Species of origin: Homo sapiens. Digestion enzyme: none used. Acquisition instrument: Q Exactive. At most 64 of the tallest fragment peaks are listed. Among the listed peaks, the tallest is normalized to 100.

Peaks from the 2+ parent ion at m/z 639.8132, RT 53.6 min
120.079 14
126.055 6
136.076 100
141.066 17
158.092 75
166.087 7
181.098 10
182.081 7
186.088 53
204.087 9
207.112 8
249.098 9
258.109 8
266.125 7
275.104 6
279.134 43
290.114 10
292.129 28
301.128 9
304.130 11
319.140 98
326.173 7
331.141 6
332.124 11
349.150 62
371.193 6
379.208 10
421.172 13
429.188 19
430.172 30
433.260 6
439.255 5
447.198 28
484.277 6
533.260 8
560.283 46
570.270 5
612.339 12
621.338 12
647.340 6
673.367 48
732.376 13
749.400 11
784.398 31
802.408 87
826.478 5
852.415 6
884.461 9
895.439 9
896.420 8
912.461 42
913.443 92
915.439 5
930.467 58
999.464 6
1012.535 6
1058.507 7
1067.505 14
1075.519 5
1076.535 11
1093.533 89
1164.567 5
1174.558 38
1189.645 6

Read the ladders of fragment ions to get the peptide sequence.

At charge 2+, a precursor m/z of 639.8132 gives a neutral mass of 1277.612 Da.

Start at 19.018 (water plus a proton) and follow the y series from the C-terminus:
y1 182.081: +163.063 = Y
y2 319.140: +137.059 = H
y3 447.198: +128.058 = Q
y4 560.283: +113.085 = L/I
y5 673.367: +113.084 = L/I
y6 802.408: +129.041 = E
y7 930.467: +128.059 = Q
y8 1093.533: +163.066 = Y
y9 1164.567: +71.034 = A
Interval from the last y ion to the full peptide (MH+): 114.05 = N

b-ion ladder, read starting at the N-terminus, from a single proton (1.007):
b2 186.088: +185.081 = a gap that could be A + N, or G + Q
b3 349.150: +163.062 = Y

This spectrum was matched to NAYQELLQHY, which has a computed mass of 1277.604 Da. Caveat: nothing in these steps tells L from I.

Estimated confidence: confident
Fragment ions: y1 (182.081) | y2 (319.140) | y3 (447.198) | y4 (560.283) | y5 (673.367) | y6 (802.408) | y7 (930.467) | y8 (1093.533) | y9 (1164.567) | b2 (186.088) | b3 (349.150) | y2-H2O (301.128) | y3-H2O (429.188) | y3-NH3 (430.172) | y6-H2O (784.398) | y7-H2O (912.461) | y7-NH3 (913.443) | y8-H2O (1075.519) | b3-H2O (331.141) | b3-NH3 (332.124) | a2 (158.092) | internal-QE (258.109) | internal-QH (266.125) | internal-YQ (292.129) | internal-QEL (371.193) | internal-LQH (379.208) | internal-YQE (421.172) | internal-QELL (484.277) | immonium Y (136.076)